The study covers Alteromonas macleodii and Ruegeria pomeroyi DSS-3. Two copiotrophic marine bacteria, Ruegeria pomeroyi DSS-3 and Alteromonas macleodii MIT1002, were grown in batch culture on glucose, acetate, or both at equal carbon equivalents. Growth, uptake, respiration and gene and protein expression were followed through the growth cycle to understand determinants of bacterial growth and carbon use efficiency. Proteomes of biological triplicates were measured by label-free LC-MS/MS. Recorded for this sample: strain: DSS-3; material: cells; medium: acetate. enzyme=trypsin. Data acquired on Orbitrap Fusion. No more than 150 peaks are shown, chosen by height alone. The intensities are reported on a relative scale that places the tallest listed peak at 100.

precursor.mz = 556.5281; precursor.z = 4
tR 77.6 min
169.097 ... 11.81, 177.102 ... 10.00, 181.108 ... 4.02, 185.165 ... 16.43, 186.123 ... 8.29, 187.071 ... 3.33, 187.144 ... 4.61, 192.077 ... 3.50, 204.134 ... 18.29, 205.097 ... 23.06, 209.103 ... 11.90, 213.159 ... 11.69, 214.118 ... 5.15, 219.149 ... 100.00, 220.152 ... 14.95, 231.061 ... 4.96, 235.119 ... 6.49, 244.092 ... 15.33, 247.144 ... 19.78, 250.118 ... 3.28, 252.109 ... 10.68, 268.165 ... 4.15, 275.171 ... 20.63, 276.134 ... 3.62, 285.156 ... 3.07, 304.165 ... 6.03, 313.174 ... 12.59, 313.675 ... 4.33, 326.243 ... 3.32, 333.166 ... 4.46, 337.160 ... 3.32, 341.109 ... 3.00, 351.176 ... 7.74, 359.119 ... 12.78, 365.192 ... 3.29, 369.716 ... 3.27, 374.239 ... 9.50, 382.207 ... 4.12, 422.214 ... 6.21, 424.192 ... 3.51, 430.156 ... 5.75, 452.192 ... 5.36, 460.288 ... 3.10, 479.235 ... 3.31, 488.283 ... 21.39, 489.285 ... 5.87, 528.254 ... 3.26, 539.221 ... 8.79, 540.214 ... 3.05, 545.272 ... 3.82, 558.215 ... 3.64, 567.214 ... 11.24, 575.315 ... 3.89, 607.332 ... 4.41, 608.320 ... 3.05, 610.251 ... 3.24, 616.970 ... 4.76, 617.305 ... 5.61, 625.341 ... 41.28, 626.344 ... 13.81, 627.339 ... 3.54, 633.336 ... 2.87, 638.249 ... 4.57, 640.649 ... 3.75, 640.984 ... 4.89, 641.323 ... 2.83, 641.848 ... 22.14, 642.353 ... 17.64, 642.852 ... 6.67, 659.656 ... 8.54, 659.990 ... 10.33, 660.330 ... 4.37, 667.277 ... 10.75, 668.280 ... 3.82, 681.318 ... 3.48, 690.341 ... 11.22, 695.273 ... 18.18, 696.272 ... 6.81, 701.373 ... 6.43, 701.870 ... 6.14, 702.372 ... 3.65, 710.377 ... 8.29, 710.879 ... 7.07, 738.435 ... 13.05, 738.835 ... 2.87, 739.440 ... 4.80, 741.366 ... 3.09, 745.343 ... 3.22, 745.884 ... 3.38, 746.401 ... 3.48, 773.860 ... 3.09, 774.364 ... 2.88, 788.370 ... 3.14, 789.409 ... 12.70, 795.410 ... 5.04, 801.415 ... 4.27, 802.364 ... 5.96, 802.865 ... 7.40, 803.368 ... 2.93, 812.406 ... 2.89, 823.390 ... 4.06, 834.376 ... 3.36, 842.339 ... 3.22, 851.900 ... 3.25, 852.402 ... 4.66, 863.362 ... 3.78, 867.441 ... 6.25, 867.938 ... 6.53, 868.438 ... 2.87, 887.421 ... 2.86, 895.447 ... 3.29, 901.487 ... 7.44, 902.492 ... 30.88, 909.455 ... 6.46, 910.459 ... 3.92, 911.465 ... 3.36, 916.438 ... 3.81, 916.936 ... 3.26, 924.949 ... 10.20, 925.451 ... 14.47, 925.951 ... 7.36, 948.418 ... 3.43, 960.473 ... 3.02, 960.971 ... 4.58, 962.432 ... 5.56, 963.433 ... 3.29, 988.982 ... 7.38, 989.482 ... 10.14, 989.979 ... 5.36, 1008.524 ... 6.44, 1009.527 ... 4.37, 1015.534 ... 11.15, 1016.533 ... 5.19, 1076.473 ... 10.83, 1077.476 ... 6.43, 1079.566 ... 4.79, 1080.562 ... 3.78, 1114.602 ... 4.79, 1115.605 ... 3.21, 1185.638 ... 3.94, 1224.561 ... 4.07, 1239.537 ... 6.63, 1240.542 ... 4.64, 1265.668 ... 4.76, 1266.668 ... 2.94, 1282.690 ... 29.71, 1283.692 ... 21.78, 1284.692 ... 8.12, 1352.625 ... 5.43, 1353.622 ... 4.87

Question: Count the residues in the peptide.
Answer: It contains 21 residues.

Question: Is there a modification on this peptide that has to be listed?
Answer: No, none.

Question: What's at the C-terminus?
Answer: Lysine [K].

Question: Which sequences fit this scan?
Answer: VFGADDQAHPAVNYLHNVAGK (99%)

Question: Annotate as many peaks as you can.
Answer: int(PA) (169.097); int(FG-CO) (177.102); int(AH-CO) (181.108); y2-H2O (186.123); int(AD) (187.071); y2 (204.134); int(FG) (205.097); int(AH) (209.103); int(VN) (214.118); a2 (219.149); a2+i (220.152); int(DD) (231.061); int(HP) (235.119); int(DQ) (244.092); b2 (247.144); int(HN) (252.109); int(PAV) (268.165); y3 (275.171); int(FGA) (276.134); int(AVN) (285.156); b3 (304.165); y6²⁺ (313.174); y6²⁺+i (313.675); int(QAH) (337.160); int(HNV) (351.176); int(DDQ) (359.119); int(LHN) (365.192); y7²⁺ (369.716); y4 (374.239); int(PAVN) (382.207); int(HNVA) (422.214); int(ADDQ) (430.156); int(DQAH) (452.192); y5 (488.283); y5+i (489.285); int(NYLH) (528.254); int(PAVNY) (545.272); y6-NH3 (608.320); y17³⁺ (616.970); y17³⁺+i (617.305); y6 (625.341); y6+i (626.344); y12-NH3²⁺ (633.336); y18³⁺ (640.649); y18³⁺+i (640.984); y18³⁺+2i (641.323); y12²⁺ (641.848); y12²⁺+i (642.353); y12²⁺+2i (642.852); y19³⁺ (659.656); y19³⁺+i (659.990); y19³⁺+2i (660.330); y13²⁺ (710.377); y13²⁺+i (710.879); y15-NH3²⁺ (801.415); y16²⁺ (867.441); y16²⁺+i (867.938); y16²⁺+2i (868.438); y8 (901.487); y17²⁺ (924.949); y17²⁺+i (925.451); y17²⁺+2i (925.951); y18²⁺ (960.473); y18²⁺+i (960.971); y19²⁺ (988.982); y19²⁺+i (989.482); y19²⁺+2i (989.979); y9 (1015.534); y9+i (1016.533); y10 (1114.602); y10+i (1115.605); y11 (1185.638); y12-NH3 (1265.668); y12-NH3+i (1266.668); y12 (1282.690); y12+i (1283.692); y12+2i (1284.692)

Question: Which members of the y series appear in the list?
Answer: y2, y3, y4, y5, y6, y7, y8, y9, y10, y11, y12, y13, y16, y17, y18 and y19.

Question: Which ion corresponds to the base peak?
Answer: mz=219.149; ion=a2; description=the first 2 residues (VF), charge 1+, minus CO

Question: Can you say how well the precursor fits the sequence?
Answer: The calculated m/z equals 556.5290; accordingly, the error equals -1.6 ppm.